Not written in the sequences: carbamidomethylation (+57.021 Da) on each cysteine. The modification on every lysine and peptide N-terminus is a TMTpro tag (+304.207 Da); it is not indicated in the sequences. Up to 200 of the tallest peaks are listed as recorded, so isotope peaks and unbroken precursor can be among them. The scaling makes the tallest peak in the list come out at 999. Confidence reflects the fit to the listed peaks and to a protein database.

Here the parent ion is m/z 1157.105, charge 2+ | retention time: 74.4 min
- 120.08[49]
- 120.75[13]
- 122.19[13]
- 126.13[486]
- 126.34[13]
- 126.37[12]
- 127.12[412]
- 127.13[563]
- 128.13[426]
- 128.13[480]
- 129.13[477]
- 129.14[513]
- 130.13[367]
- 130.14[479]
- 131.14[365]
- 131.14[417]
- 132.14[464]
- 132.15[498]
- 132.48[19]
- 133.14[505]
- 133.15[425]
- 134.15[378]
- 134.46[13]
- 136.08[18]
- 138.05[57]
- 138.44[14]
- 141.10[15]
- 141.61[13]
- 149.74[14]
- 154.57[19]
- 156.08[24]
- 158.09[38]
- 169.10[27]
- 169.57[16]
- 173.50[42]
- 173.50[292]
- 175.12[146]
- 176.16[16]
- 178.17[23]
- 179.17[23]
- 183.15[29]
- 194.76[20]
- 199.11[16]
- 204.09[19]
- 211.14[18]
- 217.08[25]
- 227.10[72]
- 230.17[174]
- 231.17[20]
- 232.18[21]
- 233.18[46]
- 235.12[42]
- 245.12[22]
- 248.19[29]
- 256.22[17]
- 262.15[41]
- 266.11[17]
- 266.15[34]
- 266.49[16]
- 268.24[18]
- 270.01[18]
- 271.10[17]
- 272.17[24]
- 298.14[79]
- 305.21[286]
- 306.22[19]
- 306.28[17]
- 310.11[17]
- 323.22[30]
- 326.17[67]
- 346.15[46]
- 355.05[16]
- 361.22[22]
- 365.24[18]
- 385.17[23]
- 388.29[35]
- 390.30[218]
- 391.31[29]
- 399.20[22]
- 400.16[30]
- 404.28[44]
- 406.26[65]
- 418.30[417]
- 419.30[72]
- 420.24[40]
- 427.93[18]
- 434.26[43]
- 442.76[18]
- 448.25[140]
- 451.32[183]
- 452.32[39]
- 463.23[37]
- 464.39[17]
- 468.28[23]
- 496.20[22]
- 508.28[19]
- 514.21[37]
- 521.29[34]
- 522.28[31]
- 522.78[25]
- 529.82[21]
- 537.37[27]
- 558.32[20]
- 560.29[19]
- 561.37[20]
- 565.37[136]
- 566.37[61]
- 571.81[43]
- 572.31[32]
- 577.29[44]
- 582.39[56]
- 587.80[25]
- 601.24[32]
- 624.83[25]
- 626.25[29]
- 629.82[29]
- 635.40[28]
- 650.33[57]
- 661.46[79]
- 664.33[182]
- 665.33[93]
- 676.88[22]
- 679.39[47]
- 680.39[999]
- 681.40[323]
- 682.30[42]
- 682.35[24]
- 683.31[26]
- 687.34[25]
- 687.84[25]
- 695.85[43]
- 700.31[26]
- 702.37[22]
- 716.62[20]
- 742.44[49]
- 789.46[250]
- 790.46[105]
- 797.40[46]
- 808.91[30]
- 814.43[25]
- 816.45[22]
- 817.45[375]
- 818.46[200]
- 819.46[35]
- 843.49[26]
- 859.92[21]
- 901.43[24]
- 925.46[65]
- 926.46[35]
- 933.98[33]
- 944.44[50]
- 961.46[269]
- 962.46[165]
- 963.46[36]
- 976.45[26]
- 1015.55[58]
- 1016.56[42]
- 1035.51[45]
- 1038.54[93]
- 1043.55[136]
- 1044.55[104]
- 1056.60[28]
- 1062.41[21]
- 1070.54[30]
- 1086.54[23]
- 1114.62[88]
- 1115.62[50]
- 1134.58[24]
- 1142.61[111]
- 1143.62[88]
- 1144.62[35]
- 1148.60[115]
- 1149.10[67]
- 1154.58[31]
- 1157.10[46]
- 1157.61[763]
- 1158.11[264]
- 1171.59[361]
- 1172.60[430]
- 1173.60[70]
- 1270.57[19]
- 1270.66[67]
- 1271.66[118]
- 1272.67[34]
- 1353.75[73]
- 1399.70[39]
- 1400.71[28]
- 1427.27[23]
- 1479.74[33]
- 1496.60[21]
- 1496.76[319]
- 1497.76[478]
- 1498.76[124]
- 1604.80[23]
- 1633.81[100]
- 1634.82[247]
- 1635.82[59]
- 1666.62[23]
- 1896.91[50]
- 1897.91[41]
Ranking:
1. LFDHPEVPIPAESESVSR (almost certain, 99%)
Mods: only the fixed ones; Formula: C97[13C]7H162N24[15N]2O33; Theoretical neutral mass: 2312.1973 Da; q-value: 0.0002; Observed mass: 2312.195 Da; Order not fixed by the main ion series: P8-I9, P10-E12
Matched peaks: {"175.12": "y1", "262.15": "y2", "361.22": "y3", "448.25": "y4", "577.29": "y5", "664.33": "y6", "961.46": "y9", "1171.59": "y11", "1270.66": "y12", "1399.70": "y13", "1496.76": "y14", "1633.81": "y15", "418.30": "b1", "565.37": "b2", "680.39": "b3", "817.45": "b4", "1043.55": "b6", "1142.61": "b7", "676.88": "b9²⁺", "158.09": "y1-NH3", "245.12": "y2-NH3", "944.44": "y9-NH3", "1479.74": "y14-NH3", "390.30": "a1", "537.37": "a2", "789.46": "a4", "1015.55": "a6", "1114.62": "a7", "1148.60": "precursor-NH3²⁺", "1157.10": "precursor²⁺", "141.10": "internal-PA-CO", "169.10": "internal-PA", "183.15": "internal-PI-CO", "199.11": "internal-PE-CO", "211.14": "internal-PI", "217.08": "internal-ES", "227.10": "internal-PE", "235.12": "internal-HP", "298.14": "internal-PAE", "326.17": "internal-PEV", "385.17": "internal-PAES", "400.16": "internal-FDH", "463.23": "internal-HPEV", "508.28": "internal-PIPAE", "514.21": "internal-PAESE", "601.24": "internal-PAESES", "120.08": "F immonium", "305.21": "tag ion", "126.13": "tag reporter", "127.12": "tag reporter", "127.13": "tag reporter", "128.13": "tag reporter", "128.13": "tag reporter", "129.13": "tag reporter", "129.14": "tag reporter", "130.13": "tag reporter", "130.14": "tag reporter", "131.14": "tag reporter", "131.14": "tag reporter", "132.14": "tag reporter", "132.15": "tag reporter", "133.14": "tag reporter", "133.15": "tag reporter", "134.15": "tag reporter", "306.22": "tag ion iso1", "391.31": "a1 iso1", "419.30": "b1 iso1", "566.37": "b2 iso1", "665.33": "y6 iso1", "681.40": "b3 iso1", "790.46": "a4 iso1", "818.46": "b4 iso1", "819.46": "b4 iso2", "962.46": "y9 iso1", "963.46": "y9 iso2", "1016.56": "a6 iso1", "1044.55": "b6 iso1", "1115.62": "a7 iso1", "1143.62": "b7 iso1", "1144.62": "b7 iso2", "1149.10": "precursor-NH3²⁺ iso1", "1172.60": "y11 iso1", "1173.60": "y11 iso2", "1400.71": "y13 iso1", "1497.76": "y14 iso1", "1498.76": "y14 iso2"}

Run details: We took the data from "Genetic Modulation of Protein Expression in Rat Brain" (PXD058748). Organism of origin: Rattus norvegicus. The sample: material: whole brain. Enzyme: trypsin. How were the spectra acquired? On Orbitrap Fusion, using HCD.